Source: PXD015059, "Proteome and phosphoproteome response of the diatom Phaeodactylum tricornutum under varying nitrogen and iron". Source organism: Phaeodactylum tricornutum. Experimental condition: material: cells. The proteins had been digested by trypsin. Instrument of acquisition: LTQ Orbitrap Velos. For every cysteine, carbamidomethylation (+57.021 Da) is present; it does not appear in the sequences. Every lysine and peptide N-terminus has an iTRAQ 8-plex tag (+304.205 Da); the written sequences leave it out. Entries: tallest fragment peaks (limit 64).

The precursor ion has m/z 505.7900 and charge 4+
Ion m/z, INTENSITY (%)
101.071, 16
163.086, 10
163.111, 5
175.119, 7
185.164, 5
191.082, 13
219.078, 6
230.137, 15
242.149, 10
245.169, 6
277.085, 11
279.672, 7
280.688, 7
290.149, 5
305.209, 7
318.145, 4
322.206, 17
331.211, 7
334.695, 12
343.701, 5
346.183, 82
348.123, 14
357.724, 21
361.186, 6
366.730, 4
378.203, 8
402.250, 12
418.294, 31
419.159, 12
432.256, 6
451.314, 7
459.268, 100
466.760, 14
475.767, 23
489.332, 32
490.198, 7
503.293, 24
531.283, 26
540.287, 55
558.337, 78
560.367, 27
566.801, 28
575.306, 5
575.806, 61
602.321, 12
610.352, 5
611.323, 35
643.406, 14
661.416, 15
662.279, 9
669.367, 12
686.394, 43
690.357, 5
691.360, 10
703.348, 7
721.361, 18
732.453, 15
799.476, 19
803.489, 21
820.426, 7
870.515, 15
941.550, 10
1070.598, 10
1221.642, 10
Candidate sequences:
- IAATAAM(+15.99)EAALQVIGNR - 0.90
PTMs: oxidation on M7; Formula: C79[13C]7H150N25[15N]O27S; Calculated mass: 2019.1090 Da; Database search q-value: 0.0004; Organism: Phaeodactylum tricornutum; Observed mass: 2019.131 Da
Peak labels: 175.119 -> y1 +R; 346.183 -> y3 +GN; 459.268 -> y4 +I; 230.137 -> y4²⁺; 558.337 -> y5 +V; 279.672 -> y5²⁺; 686.394 -> y6 +Q; 343.701 -> y6²⁺; 799.476 -> y7 +L; 870.515 -> y8 +A; 941.550 -> y9 +A; 1070.598 -> y10 +E; 418.294 -> b1 +I; 489.332 -> b2 +A; 560.367 -> b3 +A; 661.416 -> b4 +T; 732.453 -> b5 +A; 803.489 -> b6 +A; 1221.642 -> b10; 669.367 -> y6-NH3; 643.406 -> b4-H2O; 219.078 -> int AM(+15.99); 242.149 -> int LQ; 277.085 -> int M(+15.99)E; 348.123 -> int AM(+15.99)E; 419.159 -> int AAM(+15.99)E; 101.071 -> Imm-Q